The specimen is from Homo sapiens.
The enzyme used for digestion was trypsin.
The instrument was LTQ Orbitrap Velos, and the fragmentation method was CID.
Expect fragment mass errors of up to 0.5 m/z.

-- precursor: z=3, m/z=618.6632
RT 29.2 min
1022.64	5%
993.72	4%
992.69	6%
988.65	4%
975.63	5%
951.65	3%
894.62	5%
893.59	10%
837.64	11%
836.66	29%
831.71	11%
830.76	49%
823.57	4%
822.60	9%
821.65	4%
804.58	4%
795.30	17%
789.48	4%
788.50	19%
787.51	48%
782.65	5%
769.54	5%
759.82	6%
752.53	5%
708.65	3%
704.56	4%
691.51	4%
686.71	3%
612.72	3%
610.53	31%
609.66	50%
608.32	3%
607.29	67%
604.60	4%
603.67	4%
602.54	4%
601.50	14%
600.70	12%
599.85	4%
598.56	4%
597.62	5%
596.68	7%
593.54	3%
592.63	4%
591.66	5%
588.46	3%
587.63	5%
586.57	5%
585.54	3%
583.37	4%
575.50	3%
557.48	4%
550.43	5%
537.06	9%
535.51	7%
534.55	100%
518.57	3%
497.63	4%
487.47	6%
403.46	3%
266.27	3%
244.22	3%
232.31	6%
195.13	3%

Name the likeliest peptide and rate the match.
GHAAFTSDPK(+6.02)PTIEVSGK(+6.02)
Confidence: secure, 98%

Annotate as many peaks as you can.
| m/z | ion |
|---|---|
| 836.66 | y8 |
| 534.55 | y10²⁺ |
| 795.30 | y15²⁺ |
| 830.76 | y16²⁺ |
| 195.13 | b2 |
| 266.27 | b3 |
| 787.51 | b8 |
| 788.50 | b8+i |
| 837.64 | y8+i |